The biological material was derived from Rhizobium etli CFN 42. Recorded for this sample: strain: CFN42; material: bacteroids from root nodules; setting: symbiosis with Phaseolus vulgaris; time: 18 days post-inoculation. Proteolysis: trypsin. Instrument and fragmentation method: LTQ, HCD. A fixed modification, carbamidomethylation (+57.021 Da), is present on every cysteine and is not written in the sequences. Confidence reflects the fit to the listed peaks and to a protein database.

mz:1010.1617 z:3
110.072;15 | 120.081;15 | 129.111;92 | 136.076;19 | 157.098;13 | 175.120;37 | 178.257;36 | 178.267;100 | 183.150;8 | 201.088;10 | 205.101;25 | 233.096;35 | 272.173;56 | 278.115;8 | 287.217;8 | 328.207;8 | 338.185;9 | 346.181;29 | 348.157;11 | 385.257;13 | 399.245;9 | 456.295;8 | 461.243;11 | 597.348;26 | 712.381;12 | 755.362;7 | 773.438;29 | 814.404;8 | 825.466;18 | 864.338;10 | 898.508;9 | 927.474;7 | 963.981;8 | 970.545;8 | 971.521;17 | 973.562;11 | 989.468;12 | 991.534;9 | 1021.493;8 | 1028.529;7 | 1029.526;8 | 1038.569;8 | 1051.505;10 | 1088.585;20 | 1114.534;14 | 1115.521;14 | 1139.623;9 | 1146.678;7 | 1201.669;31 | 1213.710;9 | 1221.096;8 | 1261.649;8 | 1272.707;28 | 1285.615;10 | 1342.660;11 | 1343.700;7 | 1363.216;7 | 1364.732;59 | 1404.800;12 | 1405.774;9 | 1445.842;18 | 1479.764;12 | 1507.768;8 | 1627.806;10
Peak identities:
H immonium 110.072
F immonium 120.081
Y immonium 136.076
y1 175.120
a2 205.101
b2 233.096
b3 346.181
y5 597.348
y6 712.381
y7 825.466
y16++ 963.981
y17++ 1021.493
y9 1038.569
y18++ 1114.534
y10 1139.623
y20++ 1221.096
y21++ 1285.615
y12 1364.732
y13 1479.764
Sequence: TMLLENVWDYHFDPQTNVIDVHVSR
Reliability: 99%
Other contenders: none found
PTMs: none
Backbone bonds with an ion: 15 of 24
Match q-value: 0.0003
Species: Rhizobium etli
Observed mass: 3027.463 Da
Order not fixed by the main ion series: T1-M2, N6-V7, Y10-F12, P14-Q15, N17-V18, V21-S24